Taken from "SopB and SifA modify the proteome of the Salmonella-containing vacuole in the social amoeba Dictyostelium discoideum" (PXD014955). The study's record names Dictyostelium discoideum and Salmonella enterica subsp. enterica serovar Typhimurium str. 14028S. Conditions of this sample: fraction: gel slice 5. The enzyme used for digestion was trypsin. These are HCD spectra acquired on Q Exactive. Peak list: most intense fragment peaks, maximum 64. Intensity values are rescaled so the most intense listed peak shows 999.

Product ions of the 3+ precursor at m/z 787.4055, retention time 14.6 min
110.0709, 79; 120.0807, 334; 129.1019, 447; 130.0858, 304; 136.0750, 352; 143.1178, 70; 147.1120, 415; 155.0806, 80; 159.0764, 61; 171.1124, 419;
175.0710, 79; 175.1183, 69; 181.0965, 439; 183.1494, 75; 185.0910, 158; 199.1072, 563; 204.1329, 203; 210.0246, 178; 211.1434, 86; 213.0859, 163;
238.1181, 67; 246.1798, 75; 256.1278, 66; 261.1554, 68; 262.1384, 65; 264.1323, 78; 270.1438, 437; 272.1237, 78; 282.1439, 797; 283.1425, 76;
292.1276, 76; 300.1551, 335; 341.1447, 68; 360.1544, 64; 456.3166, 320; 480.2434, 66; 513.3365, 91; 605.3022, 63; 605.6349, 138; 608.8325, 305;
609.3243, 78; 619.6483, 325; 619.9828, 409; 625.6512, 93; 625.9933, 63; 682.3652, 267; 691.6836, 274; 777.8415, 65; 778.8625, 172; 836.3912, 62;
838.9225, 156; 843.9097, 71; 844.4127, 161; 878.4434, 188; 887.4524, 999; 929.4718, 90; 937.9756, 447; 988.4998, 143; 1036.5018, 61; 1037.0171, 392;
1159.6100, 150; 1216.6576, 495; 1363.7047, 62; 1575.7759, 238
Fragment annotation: y1 = 147.1120; y2 = 246.1798; y4 = 456.3166; y10 = 1216.6576; y10++ = 608.8325; y11 = 1363.7047; y11++ = 682.3652; y13 = 1575.7759; y14++ = 838.9225; y15++ = 887.4524; y16++ = 937.9756; y17++ = 988.4998; y18++ = 1037.0171; y18+++ = 691.6836; b2 = 175.0710; y1-H2O = 129.1019; y1-NH3 = 130.0858; y15-H2O++ = 878.4434; y16-NH3++ = 929.4718; b3-H2O = 270.1438; int PG = 155.0806; int PT-CO = 171.1124; int PT-H2O = 181.0965; int IP-CO = 183.1494; int PD-CO = 185.0910; int PT = 199.1072; int IP = 211.1434; int PD = 213.0859; int PTT-H2O = 282.1439; int PTT = 300.1551; int PDF = 360.1544; immonium F = 120.0807; immonium Y = 136.0750
Rank 1: SSIPTTPTPDFPGEYKE(cam)PIVK [less likely] / SSIPTTPTPDFPGE(cam)YKEPIVK [less likely] / SSIPTTPTPDFPGEYK(cam)EPIVK [less likely]
The peaks do not settle the modification site.